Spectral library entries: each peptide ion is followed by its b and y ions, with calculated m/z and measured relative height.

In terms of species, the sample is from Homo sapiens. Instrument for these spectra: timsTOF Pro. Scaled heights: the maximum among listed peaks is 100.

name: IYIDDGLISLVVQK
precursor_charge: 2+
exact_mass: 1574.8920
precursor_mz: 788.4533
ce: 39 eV
peakList:
- [277.155, 89, "b2"]
- [374.240, 68, "y3"]
- [473.308, 88, "y4"]
- [620.293, 57, "b5"]
- [673.424, 87, "y6"]
- [677.314, 100, "b6"]
- [786.508, 79, "y7"]
- [790.398, 68, "b7"]
- [899.592, 38, "y8"]
- [956.614, 57, "y9"]
- [1071.641, 58, "y10"]
- [1186.668, 53, "y11"]
- [1299.752, 54, "y12"]
- [1301.735, 63, "b12"]
- [1462.815, 57, "y13"]

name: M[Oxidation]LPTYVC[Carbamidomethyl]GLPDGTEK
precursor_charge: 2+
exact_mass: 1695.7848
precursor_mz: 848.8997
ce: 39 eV
peakList:
- [622.291, 100, "b5"]
- [646.304, 45, "y6"]
- [721.359, 77, "b6"]
- [759.388, 37, "y7"]
- [816.410, 86, "y8"]
- [1051.495, 59, "b9"]
- [1075.509, 51, "y10"]
- [1238.572, 70, "y11"]
- [1436.673, 37, "y13"]

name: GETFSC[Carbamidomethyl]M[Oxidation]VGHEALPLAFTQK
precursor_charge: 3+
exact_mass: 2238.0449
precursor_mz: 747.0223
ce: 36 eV
peakList:
- [376.219, 58, "y3"]
- [402.734, 100, "y7++"]
- [522.219, 19, "b5"]
- [594.325, 30, "y5"]
- [627.846, 67, "y11++"]
- [661.761, 25, "b12++"]
- [707.409, 33, "y6"]
- [718.303, 25, "b13++"]
- [804.461, 84, "y7"]
- [859.424, 10, "y15++"]
- [902.940, 47, "y16++"]
- [976.474, 10, "y17++"]
- [988.583, 30, "y9"]
- [1026.998, 57, "y18++"]
- [1117.625, 27, "y10"]
- [1435.598, 37, "b13"]

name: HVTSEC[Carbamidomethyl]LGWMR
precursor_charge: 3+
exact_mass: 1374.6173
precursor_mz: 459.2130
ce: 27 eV
peakList:
- [237.135, 100, "b2"]
- [306.159, 68, "y2"]
- [338.182, 32, "b3"]
- [425.214, 44, "b4"]
- [492.239, 28, "y3"]
- [549.260, 93, "y4"]
- [554.257, 30, "b5"]
- [662.344, 62, "y5"]
- [714.288, 32, "b6"]
- [822.375, 33, "y6"]
- [827.372, 24, "b7"]

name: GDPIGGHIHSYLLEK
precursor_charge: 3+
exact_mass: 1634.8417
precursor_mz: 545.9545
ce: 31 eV
peakList:
- [389.239, 51, "y3"]
- [570.314, 75, "y9++"]
- [627.336, 64, "y11++"]
- [665.387, 38, "y5"]
- [683.878, 100, "y12++"]
- [732.404, 73, "y13++"]
- [752.419, 44, "y6"]
- [889.478, 13, "y7"]

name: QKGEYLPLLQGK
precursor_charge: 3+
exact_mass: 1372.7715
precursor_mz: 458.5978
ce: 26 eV
peakList:
- [257.161, 52, "b2"]
- [314.182, 66, "b3"]
- [332.193, 62, "y3"]
- [445.277, 74, "y4"]
- [558.361, 88, "y5"]
- [606.288, 76, "b5"]
- [655.414, 100, "y6"]
- [719.372, 30, "b6"]